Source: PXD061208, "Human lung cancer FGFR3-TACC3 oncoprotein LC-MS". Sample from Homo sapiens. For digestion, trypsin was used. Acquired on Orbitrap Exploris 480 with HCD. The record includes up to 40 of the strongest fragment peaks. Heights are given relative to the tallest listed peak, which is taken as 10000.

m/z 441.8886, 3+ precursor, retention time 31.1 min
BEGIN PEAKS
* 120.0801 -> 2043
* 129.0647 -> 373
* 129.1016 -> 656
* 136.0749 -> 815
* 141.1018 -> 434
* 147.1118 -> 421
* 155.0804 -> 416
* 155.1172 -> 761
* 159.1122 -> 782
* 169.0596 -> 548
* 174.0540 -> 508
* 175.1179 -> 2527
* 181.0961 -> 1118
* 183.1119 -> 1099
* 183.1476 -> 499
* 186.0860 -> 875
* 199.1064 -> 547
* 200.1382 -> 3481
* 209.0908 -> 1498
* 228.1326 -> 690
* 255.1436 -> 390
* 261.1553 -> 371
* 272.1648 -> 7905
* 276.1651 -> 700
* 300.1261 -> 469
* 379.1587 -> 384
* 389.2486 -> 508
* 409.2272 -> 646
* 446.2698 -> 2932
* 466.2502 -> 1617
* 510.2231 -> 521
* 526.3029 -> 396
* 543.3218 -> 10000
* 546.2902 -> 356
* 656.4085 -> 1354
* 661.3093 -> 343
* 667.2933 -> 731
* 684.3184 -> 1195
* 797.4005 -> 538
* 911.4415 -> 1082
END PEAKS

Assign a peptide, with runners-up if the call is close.
NLGQNLW(+31.99)GPHR [fairly confident]

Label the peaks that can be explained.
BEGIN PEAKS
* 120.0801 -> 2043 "none"
* 129.0647 -> 373 "none"
* 129.1016 -> 656 "none"
* 136.0749 -> 815 "none"
* 141.1018 -> 434 "none"
* 147.1118 -> 421 "none"
* 155.0804 -> 416 "none"
* 155.1172 -> 761 "none"
* 159.1122 -> 782 "none"
* 169.0596 -> 548 "none"
* 174.0540 -> 508 "none"
* 175.1179 -> 2527 "y1"
* 181.0961 -> 1118 "none"
* 183.1119 -> 1099 "none"
* 183.1476 -> 499 "none"
* 186.0860 -> 875 "none"
* 199.1064 -> 547 "none"
* 200.1382 -> 3481 "a2"
* 209.0908 -> 1498 "none"
* 228.1326 -> 690 "b2"
* 255.1436 -> 390 "none"
* 261.1553 -> 371 "none"
* 272.1648 -> 7905 "none"
* 276.1651 -> 700 "none"
* 300.1261 -> 469 "int(GQN)"
* 379.1587 -> 384 "none"
* 389.2486 -> 508 "none"
* 409.2272 -> 646 "y3"
* 446.2698 -> 2932 "none"
* 466.2502 -> 1617 "y4"
* 510.2231 -> 521 "b5-NH3"
* 526.3029 -> 396 "none"
* 543.3218 -> 10000 "none"
* 546.2902 -> 356 "none"
* 656.4085 -> 1354 "none"
* 661.3093 -> 343 "none"
* 667.2933 -> 731 "y5-NH3"
* 684.3184 -> 1195 "y5"
* 797.4005 -> 538 "y6"
* 911.4415 -> 1082 "y7"
END PEAKS

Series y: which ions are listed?
y1, y3, y4, y5, y6 and y7.